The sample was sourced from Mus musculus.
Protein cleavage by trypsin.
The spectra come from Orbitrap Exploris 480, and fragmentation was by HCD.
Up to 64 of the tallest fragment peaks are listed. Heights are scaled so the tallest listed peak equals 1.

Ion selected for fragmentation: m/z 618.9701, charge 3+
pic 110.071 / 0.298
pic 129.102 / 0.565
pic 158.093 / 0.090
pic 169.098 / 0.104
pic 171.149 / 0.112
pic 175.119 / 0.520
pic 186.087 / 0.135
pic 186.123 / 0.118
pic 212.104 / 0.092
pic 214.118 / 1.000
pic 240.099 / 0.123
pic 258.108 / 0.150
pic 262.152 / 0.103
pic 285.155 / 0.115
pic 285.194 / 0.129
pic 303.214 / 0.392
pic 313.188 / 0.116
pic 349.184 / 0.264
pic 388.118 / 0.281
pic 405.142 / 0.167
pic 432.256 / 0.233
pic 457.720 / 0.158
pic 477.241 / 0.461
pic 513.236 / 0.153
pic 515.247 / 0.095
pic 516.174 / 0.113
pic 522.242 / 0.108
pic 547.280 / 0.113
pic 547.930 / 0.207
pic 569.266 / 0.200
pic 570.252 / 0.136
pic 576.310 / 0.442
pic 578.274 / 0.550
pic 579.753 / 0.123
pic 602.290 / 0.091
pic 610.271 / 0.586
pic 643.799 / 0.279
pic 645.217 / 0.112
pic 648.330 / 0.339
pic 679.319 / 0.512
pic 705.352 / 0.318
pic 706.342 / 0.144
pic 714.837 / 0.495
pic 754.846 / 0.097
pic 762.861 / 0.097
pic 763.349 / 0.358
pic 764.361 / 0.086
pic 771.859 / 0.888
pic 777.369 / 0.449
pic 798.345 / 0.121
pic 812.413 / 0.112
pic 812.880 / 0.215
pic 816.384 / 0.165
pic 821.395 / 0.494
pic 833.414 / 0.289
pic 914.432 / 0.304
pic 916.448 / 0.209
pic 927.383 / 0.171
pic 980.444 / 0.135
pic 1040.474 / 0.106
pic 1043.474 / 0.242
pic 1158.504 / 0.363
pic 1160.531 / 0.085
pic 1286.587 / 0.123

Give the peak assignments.
175.119 is y1 +R; 303.214 is y2 +K; 432.256 is y3 +E; 547.280 is y4 +D; 648.330 is y5 +T; 777.369 is y6 +E; 914.432 is y7 +H; 457.720 is y7++; 1043.474 is y8 +E; 522.242 is y8++; 1158.504 is y9 +D; 579.753 is y9++; 1286.587 is y10 +K; 643.799 is y10++; 679.319 is y11++ +A; 714.837 is y12++ +A; 771.859 is y13++ +N; 821.395 is y14++ +V; 547.930 is y14+++; 214.118 is b3 +GGV; 313.188 is b4 +V; 158.093 is y1-NH3; 513.236 is y8-H2O++; 762.861 is y13-H2O++; 763.349 is y13-NH3++; 812.880 is y14-NH3++; 186.123 is a3; 285.194 is a4; 186.087 is int. NA; 285.155 is int. VNA; 110.071 is imm(H)

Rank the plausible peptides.
GGVVNAAKDEHETDEKR, firm, 99%
Another precursor seems to contribute: QEM[+15.9949]QEVQSSR/2 at m/z 619.28, with 258.108 is b2; 262.152 is y2; 349.184 is y3; 405.142 is b3; 477.241 is y4; 576.310 is y5; 705.352 is y6; 833.414 is y7; 980.444 is y8